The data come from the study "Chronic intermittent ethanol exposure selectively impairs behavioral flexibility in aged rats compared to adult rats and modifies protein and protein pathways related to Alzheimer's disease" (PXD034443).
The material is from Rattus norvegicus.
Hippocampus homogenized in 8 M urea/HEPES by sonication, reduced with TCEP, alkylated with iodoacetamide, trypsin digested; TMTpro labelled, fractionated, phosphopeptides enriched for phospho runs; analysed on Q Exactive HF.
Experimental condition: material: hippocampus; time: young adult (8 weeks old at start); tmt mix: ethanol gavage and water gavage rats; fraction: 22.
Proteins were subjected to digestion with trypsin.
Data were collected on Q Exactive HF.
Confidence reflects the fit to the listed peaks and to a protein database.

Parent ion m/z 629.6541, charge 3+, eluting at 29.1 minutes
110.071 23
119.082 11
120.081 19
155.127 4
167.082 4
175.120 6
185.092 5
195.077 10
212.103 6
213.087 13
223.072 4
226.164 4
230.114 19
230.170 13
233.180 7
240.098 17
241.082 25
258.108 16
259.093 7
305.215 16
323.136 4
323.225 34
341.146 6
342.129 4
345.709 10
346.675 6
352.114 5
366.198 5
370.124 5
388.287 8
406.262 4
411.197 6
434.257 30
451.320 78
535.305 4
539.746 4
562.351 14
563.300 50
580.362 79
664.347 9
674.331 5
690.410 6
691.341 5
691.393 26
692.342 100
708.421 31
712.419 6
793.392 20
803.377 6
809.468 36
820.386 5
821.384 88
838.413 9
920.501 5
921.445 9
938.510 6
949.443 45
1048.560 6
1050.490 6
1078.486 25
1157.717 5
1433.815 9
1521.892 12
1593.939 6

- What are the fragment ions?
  {"y1 +K(tmtpro)": 451.320, "y1 2+": 226.164, "y2 +E": 580.362, "y3 +Q": 708.421, "y4 +T": 809.468, "y5 +E": 938.510, "b1 +(tmtpro)-E": 434.257, "b2 +E": 563.300, "b3 +E": 692.342, "b4 +E": 821.384, "b5 +Q": 949.443, "b6 +E": 1078.486, "y2-H2O": 562.351, "y3-H2O": 690.410, "y3-NH3": 691.393, "y3-H2O 2+": 345.709, "y5-H2O": 920.501, "y6-H2O": 1048.560, "b3-H2O": 674.331, "b4-H2O": 803.377, "a1": 406.262, "a2": 535.305, "a3": 664.347, "a4": 793.392, "a5": 921.445, "a6": 1050.490, "int. TQ-H2O": 212.103, "int. TQ": 230.114, "int. EQ-H2O": 240.098, "int. EE-H2O": 241.082, "int. EQ": 258.108, "int. EE": 259.093, "whole tag": 305.215}

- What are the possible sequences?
  (tmtpro)-EEEEQETQEK(tmtpro) (prob. 99%)

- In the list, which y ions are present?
  y1, y2, y3, y4 and y5.